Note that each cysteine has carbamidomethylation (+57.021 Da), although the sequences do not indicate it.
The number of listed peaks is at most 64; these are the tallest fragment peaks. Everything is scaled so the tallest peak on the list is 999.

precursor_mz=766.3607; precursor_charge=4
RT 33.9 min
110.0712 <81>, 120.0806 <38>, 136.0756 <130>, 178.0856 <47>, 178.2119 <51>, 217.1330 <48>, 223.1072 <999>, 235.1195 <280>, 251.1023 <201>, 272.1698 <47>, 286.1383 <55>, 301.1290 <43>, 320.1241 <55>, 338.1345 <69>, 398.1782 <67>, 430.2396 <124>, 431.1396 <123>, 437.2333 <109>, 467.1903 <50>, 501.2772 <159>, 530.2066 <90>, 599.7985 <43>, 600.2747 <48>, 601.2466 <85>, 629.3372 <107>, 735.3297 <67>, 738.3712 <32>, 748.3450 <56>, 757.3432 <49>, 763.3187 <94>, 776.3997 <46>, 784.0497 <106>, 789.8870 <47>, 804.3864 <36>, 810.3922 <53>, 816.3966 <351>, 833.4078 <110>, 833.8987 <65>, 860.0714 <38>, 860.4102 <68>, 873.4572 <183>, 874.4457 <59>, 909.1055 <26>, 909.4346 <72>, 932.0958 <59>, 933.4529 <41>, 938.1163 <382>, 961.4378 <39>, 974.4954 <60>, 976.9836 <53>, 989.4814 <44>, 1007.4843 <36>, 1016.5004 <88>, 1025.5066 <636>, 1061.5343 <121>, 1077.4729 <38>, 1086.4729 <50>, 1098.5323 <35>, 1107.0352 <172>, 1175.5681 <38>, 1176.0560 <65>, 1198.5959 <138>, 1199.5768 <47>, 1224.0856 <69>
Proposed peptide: YSFMPHYPSSSLSSGHVHSTPFQAGTPR - 99%
Elemental formula: C137H196N38O41S | Mass error: -0.1 ppm | Explained intensity: 58% | Backbone bonds with an ion: 16 of 27 | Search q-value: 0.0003 | Observed mass: 3061.414 Da | Specificity: one end was not made by the enzyme | Order not fixed by the main ion series: Y1-S2, M4-H6, Y7-S9, S11-L12, S14-V17, G25-T26, P27-R28
What each peak is: 110.0712 = imm. H, 120.0806 = imm. F, 136.0756 = imm. Y, 223.1072 = a2, 235.1195 = int. PH, 251.1023 = b2, 272.1698 = y2, 286.1383 = int. STP, 301.1290 = int. HY, 398.1782 = b3, 430.2396 = y4, 437.2333 = y8(2+), 501.2772 = y5, 599.7985 = y11(2+), 629.3372 = y6, 735.3297 = a6, 763.3187 = b6, 776.3997 = y7, 789.8870 = y15(2+), 833.4078 = y16(2+), 833.8987 = y16(2+) iso1, 873.4572 = y8, 874.4457 = y8 iso1, 933.4529 = y18(2+), 938.1163 = y26(3+), 974.4954 = y9, 976.9836 = y19(2+), 1061.5343 = y10, 1086.4729 = b20-H2O(2+), 1198.5959 = y11

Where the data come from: Experimental condition: run type: standard; material: synthetic tryptic peptide pool. Fragmentation was carried out by HCD, with Orbitrap Fusion ETD as the instrument. No biological sample was used; the peptides were synthesised.